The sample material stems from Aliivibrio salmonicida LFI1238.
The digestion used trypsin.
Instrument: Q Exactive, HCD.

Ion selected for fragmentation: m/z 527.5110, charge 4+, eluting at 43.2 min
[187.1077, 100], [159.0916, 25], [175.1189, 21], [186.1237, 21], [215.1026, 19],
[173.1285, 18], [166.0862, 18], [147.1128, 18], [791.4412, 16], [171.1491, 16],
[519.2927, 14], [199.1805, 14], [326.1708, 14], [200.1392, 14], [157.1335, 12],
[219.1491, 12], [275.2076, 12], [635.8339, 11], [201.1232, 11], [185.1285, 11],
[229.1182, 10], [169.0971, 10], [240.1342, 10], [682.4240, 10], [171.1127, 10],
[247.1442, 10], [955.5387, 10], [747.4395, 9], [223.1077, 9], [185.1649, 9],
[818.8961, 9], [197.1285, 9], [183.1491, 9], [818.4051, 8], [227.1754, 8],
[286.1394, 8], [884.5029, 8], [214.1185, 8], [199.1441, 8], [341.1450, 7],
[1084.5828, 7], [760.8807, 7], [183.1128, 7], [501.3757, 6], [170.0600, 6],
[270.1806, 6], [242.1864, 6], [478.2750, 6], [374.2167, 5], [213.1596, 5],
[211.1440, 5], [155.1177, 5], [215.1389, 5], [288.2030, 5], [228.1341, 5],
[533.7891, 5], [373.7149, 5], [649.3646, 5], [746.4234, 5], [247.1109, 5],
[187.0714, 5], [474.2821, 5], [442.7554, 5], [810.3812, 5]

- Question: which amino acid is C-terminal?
  Lysine (K).

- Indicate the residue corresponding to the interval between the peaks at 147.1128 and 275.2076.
  They sit 128.0948 apart, and that matches lysine (K) (residue mass 128.0950).

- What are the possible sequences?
  DVGSIDSYWEAHMDLLKK
Chance of being right: 99%
Other contenders: -

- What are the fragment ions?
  {"y1": 147.1128, "Imm-W": 159.0916, "a2": 187.1077, "b2": 215.1026, "y2": 275.2076, "b4-H2O": 341.1450, "y7++": 442.7554, "y8++": 478.2750, "y4": 501.3757, "y9-H2O++": 533.7891, "y10++": 635.8339, "y6": 747.4395, "y12++": 760.8807, "y7": 884.5029, "y8": 955.5387, "y9": 1084.5828}